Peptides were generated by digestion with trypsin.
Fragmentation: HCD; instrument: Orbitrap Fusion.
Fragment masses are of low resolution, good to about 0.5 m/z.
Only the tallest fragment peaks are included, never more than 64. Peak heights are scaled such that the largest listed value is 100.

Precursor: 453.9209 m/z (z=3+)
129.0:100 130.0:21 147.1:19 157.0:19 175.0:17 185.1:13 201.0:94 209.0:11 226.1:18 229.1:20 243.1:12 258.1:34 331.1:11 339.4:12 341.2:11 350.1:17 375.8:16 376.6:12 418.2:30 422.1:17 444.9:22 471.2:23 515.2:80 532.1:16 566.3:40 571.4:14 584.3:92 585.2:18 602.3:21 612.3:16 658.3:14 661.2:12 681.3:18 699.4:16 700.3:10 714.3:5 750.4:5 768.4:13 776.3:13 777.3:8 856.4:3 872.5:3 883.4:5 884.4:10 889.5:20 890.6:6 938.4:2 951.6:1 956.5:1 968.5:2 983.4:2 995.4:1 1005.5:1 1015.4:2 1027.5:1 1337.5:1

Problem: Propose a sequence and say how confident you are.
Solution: DINKLDESGKLK, 99%

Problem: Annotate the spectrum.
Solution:
- 129.0: y(1)-H2O
- 201.0: a(2)
- 584.3: b(5)
- 515.2: y(5)-NH3
- 566.3: y(10) 2+
- 471.2: b(4)
- 889.5: y(8)
- 229.1: b(2)
- 147.1: y(1)
- 585.2: b(5) isotope
- 681.3: b(6)-H2O
- 350.1: b(6) 2+
- 699.4: b(6)
- 776.3: y(7)
- 661.2: y(6)
- 243.1: y(2)-NH3
- 341.2: b(6)-H2O 2+
- 331.1: y(6) 2+
- 777.3: y(7) isotope
- 890.6: y(8) isotope
- 872.5: y(8)-NH3

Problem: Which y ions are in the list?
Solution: y1, y6, y7, y8 and y10.

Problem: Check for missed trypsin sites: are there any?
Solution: The number of missed sites is 2: after K4 and K10.

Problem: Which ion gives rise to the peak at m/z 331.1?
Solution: The ion y(6) 2+ accounts for m/z 331.1: the last 6 residues (ESGKLK), charge 2+.

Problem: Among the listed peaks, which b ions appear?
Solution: b2, b4, b5 and b6.